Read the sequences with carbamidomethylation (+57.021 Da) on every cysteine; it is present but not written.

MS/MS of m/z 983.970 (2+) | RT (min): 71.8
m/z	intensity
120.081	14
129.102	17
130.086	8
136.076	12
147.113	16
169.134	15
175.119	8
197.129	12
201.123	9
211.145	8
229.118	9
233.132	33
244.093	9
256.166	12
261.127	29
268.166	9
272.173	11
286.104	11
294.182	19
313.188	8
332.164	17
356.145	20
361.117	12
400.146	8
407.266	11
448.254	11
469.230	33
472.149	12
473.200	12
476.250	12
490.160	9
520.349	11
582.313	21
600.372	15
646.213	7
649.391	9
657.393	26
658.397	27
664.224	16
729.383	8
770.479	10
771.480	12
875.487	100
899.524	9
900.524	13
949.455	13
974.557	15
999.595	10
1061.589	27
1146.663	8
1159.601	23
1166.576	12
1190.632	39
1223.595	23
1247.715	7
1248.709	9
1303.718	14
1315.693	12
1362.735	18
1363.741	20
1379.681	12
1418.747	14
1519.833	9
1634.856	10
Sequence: SSEGGMDIESVPEELIFK
Confidence: 99%
PTMs: none
Theoretical neutral mass: 1965.9241 Da
Bonds covered: 11 of 17
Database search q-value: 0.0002
Protein: Succinyl-CoA synthetase subunit beta (GQ588_06370, A0A857DJE4)
Protein positions: 121-138
Taxon: Dehalobacter restrictus
Observed mass: 1965.925 Da
Assigned peaks:
- y1 +K, 147.113
- y2 +F, 294.182
- y3 +I, 407.266
- y4 +L, 520.349
- y5 +E, 649.391
- y7 +PE, 875.487
- y8 +V, 974.557
- y9 +S, 1061.589
- y10 +E, 1190.632
- y11 +I, 1303.718
- y12 +D, 1418.747
- b7, 664.224
- y1-H2O, 129.102
- y1-NH3, 130.086
- b3-H2O, 286.104
- b5-H2O, 400.146
- b7-H2O, 646.213
- EGG internal, 244.093
- PEE internal, 356.145
- GGMD internal, 361.117
- PEEL internal, 469.230
- PEELI internal, 582.313
- PEELIF internal, 729.383
- imm F, 120.081

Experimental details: The sample material stems from Dehalobacter restrictus. The protease used was trypsin. For these measurements the instrument was Orbitrap Exploris 480 and fragmentation was done by HCD.